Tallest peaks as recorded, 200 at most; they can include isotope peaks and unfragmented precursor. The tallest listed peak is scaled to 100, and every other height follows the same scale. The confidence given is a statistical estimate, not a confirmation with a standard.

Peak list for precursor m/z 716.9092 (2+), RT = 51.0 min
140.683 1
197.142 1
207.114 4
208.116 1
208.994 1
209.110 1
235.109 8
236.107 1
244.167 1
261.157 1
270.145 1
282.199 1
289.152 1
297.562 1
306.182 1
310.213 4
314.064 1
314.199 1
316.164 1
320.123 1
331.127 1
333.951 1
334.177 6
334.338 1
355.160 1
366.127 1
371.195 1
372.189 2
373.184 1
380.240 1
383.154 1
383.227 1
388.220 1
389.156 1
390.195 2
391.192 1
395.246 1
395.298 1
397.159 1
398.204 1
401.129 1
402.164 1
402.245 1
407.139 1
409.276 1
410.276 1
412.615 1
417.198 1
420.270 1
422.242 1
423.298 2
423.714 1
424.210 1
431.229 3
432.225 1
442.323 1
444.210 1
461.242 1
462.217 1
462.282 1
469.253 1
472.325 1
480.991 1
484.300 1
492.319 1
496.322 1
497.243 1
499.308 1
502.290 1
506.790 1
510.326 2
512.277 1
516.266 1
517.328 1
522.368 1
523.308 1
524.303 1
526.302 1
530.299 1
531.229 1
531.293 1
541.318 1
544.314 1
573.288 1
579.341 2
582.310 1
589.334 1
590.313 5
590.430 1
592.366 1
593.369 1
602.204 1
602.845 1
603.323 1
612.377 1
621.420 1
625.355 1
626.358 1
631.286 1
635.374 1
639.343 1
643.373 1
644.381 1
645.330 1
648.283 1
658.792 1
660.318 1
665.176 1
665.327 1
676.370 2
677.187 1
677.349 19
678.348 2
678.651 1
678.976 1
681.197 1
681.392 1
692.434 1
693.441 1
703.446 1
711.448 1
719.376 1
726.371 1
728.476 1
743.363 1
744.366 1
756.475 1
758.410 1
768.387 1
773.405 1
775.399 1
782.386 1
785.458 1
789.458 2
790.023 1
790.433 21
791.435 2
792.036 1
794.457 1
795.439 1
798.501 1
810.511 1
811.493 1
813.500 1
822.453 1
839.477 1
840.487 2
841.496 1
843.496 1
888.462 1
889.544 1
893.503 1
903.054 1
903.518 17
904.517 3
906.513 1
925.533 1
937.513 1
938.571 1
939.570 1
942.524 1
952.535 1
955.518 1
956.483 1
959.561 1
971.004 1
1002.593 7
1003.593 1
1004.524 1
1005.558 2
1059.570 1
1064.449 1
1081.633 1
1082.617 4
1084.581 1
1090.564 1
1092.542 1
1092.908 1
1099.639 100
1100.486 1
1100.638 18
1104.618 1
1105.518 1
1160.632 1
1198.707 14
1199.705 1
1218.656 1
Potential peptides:
- SFVPVLISSLENK - 99%
Elemental formula: C66H109N15O20; Precursor mass error: +4.5 ppm; Bond coverage: 9 of 12; Protein match: Tyrosine--tRNA ligase (Fjoh_3386, A5FEG7); Protein positions: 324-336; Taxon: Flavobacterium johnsoniae; Residues whose order the peaks leave open: S1-F2, S9-L10, N12-K13
Fragment matches: a2+ = 207.11, a2+ M+1 = 208.12, b2+ = 235.11, y2+ = 261.16, a3+ = 306.18, internal PVL = 310.21, b3-H2O+ = 316.16, b3+ = 334.18, y3-H2O+ = 372.19, y3+ = 390.20, internal SSLE = 417.20, internal PVLI = 423.30, b4+ = 431.23, internal SLEN = 444.21, b5+ = 530.30, y10-H2O++ = 541.32, y5-NH3+ = 573.29, y5+ = 590.31, y6-NH3+ = 660.32, y6+ = 677.35, y6+ M+1 = 678.35, a7+ = 728.48, b7+ = 756.48, y7-NH3+ = 773.41, y7+ = 790.43, y7+ M+1 = 791.44, b8+ = 843.50, y8+ = 903.52, y8+ M+1 = 904.52, y9+ = 1002.59, y9+ M+1 = 1003.59, y10-H2O+ = 1081.63, y10-NH3+ = 1082.62, y10+ = 1099.64, y10+ M+1 = 1100.64, y11+ = 1198.71, y11+ M+1 = 1199.71

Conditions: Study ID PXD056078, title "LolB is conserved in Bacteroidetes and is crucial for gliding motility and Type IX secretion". Species: Flavobacterium johnsoniae. The protease used was trypsin. Source instrument: timsTOF Pro.